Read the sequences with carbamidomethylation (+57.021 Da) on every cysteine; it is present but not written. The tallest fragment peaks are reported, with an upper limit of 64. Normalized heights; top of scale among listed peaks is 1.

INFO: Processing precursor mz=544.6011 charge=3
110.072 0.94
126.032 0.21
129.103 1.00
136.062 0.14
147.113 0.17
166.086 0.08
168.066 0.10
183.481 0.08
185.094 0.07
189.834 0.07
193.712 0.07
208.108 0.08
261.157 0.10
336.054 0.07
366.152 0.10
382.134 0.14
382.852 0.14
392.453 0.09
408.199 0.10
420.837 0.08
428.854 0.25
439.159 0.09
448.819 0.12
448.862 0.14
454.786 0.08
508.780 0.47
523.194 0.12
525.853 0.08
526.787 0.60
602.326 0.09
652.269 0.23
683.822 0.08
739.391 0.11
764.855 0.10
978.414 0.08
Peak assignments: 147.11: y1 +K; 261.16: y2 +N; 602.33: y5 +NNI; 739.39: y6 +H; 382.13: b3 +DEH; 439.16: b4 +G; 652.27: b6 +VN; 129.10: y1-H2O; 366.15: HNN internal; 408.20: HGVN internal; 110.07: imm(H)
Match: DEHGVNLQHNNINK - 99%
Modified residues: none
Elemental formula: C67H106N24O24
Backbone bonds with an ion: 7 of 13
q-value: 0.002
Species: Exaiptasia diaphana
Measured neutral mass: 1630.781 Da
Stretches of unproven order: D1-H3, V5-N6, L7-Q8, N10-I12

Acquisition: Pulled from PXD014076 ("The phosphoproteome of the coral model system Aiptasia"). Taxonomy: Exaiptasia diaphana. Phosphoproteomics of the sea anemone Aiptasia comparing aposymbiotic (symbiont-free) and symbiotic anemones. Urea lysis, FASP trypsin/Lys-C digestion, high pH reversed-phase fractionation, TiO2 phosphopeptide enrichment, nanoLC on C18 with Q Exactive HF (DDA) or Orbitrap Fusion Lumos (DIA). Sample conditions: material: whole anemones; extract: TiO2 phosphopeptide enrichment after high pH fractionation. Proteins were subjected to digestion with trypsin. Peaks come from MaxQuant's processed lists, in which most multiply charged fragments are given as 1+.